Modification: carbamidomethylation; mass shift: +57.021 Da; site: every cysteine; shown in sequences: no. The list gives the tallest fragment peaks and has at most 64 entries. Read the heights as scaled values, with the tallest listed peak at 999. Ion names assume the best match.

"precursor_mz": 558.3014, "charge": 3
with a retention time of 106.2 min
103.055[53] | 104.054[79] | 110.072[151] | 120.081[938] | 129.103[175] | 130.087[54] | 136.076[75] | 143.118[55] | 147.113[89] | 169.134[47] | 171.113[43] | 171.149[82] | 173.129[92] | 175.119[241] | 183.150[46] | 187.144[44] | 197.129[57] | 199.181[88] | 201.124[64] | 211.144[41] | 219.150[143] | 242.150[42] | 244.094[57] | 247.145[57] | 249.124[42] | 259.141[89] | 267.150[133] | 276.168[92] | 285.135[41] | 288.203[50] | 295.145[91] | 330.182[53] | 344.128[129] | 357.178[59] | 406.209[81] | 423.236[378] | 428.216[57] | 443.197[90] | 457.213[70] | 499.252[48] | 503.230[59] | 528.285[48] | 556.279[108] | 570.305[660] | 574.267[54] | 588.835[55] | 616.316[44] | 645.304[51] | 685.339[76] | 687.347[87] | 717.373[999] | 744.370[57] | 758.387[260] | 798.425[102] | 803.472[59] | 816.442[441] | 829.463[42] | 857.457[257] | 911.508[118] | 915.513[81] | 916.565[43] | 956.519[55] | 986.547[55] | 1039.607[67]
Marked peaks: y1 +R (175.119); y2 +T (276.168); y3 +F (423.236); y4 +F (570.305); y5 +F (717.373); y6 +V (816.442); y7 +V (915.513); y8 +A (986.547); b4 (503.230); b5 +I (616.316); b6 +A (687.347); b7 +A (758.387); b8 +V (857.457); b9 +V (956.519); y2-NH3 (259.141); y3-NH3 (406.209); y6-H2O (798.425); a8 (829.463); int AV-CO (143.118); int AV (171.113); int VF-CO (219.150); int AAV (242.150); int NE (244.094); int VF (247.145); int FT (249.124); int FF-CO (267.150); int FF (295.145); int NEI (357.178); int NEIA (428.216); M immonium (104.054); F immonium (120.081)
First choice: MKNEIAAVVFFFTR - almost certain, 99%
Molecular formula: C79H121N19O19S
Monoisotopic mass: 1671.8807 Da
Explained intensity: 71%
Bonds covered: 10 of 13
Protein: Protein BTG3 (BTG3, Q14201)
Protein positions: 1-14
Taxon: Homo sapiens
Observed mass: 1671.882 Da
Stretches of unproven order: M1-E4

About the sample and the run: Organism: Homo sapiens. Digestion was done with trypsin. Fragmented by HCD.